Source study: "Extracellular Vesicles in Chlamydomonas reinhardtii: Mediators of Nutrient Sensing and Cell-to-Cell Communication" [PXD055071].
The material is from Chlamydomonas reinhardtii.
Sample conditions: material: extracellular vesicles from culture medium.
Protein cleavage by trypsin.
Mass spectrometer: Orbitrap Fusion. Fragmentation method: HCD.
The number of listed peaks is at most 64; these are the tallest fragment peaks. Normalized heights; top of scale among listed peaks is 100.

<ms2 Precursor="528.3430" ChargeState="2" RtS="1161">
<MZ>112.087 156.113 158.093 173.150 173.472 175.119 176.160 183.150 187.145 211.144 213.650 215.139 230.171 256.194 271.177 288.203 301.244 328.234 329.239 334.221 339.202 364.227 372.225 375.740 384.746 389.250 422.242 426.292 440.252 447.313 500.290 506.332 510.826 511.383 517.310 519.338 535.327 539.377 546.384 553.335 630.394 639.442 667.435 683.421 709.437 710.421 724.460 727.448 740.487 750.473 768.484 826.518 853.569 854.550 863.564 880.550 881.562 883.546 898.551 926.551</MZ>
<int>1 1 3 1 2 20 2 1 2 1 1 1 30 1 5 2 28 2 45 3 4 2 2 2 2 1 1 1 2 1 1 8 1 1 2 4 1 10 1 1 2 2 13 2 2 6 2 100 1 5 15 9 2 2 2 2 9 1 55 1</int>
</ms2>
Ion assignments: 175.119: y1, 288.203: y2, 389.250: y3, 517.310: y4, 630.394: y5, 727.448: y6, 364.227: y6^2, 329.239: b1, 426.292: b2, 539.377: b3, 667.435: b4, 768.484: b5, 881.562: b6, 158.093: y1-NH3, 271.177: y2-NH3, 372.225: y3-NH3, 709.437: y6-H2O, 710.421: y6-NH3, 750.473: b5-H2O, 863.564: b6-H2O, 301.244: a1, 511.383: a3, 639.442: a4, 740.487: a5, 853.569: a6, 519.338: p-H2O^2, 183.150: internal-PL-CO, 187.145: internal-TL-CO, 211.144: internal-PL, 215.139: internal-TL, 339.202: internal-PLQ, 440.252: internal-PLQT, 553.335: internal-PLQTL, 112.087: immonium R-NH3, 230.171: intact tag
Potential peptides:
1. [+229.1629]-VPLQTLR 99%
Mods: a TMT 6/10/11-plex tag on the N-terminus
Formula: C45[13C]4H87N12[15N]O12
Calculated monoisotopic mass: 1054.6702 Da
Error: +1.2 ppm
Share of listed intensity explained: 76%
Protein match: Small ribosomal subunit protein uS3c (rps3, Q08365)
Position in protein: 676-682
Taxon: Chlamydomonas reinhardtii
Stretches of unproven order: none